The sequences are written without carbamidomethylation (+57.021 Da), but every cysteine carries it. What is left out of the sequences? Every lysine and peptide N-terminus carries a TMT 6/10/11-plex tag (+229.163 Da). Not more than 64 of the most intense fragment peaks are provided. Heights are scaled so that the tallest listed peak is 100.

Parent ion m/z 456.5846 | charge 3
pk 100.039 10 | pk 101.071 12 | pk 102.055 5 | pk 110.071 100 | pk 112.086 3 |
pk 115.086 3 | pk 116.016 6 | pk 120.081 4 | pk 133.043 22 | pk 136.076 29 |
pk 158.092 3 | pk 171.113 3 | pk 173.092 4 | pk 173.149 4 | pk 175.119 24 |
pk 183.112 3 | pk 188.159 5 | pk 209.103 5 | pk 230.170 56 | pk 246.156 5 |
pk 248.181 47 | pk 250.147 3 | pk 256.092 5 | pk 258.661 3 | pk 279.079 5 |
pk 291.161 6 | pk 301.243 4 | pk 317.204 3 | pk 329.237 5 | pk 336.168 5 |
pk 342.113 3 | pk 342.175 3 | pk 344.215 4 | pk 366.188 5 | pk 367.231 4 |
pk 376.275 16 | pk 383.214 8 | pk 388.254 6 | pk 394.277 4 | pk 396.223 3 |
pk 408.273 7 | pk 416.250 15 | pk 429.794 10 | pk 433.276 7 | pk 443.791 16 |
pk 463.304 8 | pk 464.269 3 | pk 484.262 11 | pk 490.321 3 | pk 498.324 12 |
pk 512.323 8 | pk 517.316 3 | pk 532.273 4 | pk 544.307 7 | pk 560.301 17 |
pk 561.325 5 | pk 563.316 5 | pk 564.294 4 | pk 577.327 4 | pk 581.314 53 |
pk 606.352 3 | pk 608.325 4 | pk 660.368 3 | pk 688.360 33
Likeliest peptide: W(ox)QQVPTHAR
Match probability: 0.35
Other candidates: something unlisted - 0.65
Observed mass: 1366.732 Da
Fragment annotation:
pk 100.039 10 n/a | pk 101.071 12 Imm-Q | pk 102.055 5 n/a | pk 110.071 100 Imm-H | pk 112.086 3 Imm-R-NH3 |
pk 115.086 3 n/a | pk 116.016 6 n/a | pk 120.081 4 n/a | pk 133.043 22 n/a | pk 136.076 29 n/a |
pk 158.092 3 y1-NH3 | pk 171.113 3 n/a | pk 173.092 4 n/a | pk 173.149 4 n/a | pk 175.119 24 y1 |
pk 183.112 3 n/a | pk 188.159 5 n/a | pk 209.103 5 internal HA | pk 230.170 56 tag ion | pk 246.156 5 y2 |
pk 248.181 47 n/a | pk 250.147 3 n/a | pk 256.092 5 n/a | pk 258.661 3 n/a | pk 279.079 5 n/a |
pk 291.161 6 y5++ | pk 301.243 4 n/a | pk 317.204 3 n/a | pk 329.237 5 n/a | pk 336.168 5 internal PTH |
pk 342.113 3 n/a | pk 342.175 3 n/a | pk 344.215 4 n/a | pk 366.188 5 y3-NH3 | pk 367.231 4 n/a |
pk 376.275 16 n/a | pk 383.214 8 y3 | pk 388.254 6 n/a | pk 394.277 4 n/a | pk 396.223 3 n/a |
pk 408.273 7 n/a | pk 416.250 15 n/a | pk 429.794 10 n/a | pk 433.276 7 n/a | pk 443.791 16 n/a |
pk 463.304 8 n/a | pk 464.269 3 n/a | pk 484.262 11 y4 | pk 490.321 3 n/a | pk 498.324 12 n/a |
pk 512.323 8 n/a | pk 517.316 3 n/a | pk 532.273 4 n/a | pk 544.307 7 n/a | pk 560.301 17 b2 |
pk 561.325 5 n/a | pk 563.316 5 n/a | pk 564.294 4 y5-NH3 | pk 577.327 4 n/a | pk 581.314 53 y5 |
pk 606.352 3 n/a | pk 608.325 4 n/a | pk 660.368 3 a3 | pk 688.360 33 b3

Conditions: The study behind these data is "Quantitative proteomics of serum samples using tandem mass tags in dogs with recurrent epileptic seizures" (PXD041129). Material from Canis lupus was analysed. Serum proteomes of dogs were compared across four groups: healthy controls, idiopathic epilepsy with antiepileptic medication, idiopathic epilepsy without medication, and structural epilepsy. Samples were labeled with TMT six-plex and pooled with an internal standard. Sample conditions: material: serum. Protease for the digest: trypsin. Acquired on Q Exactive.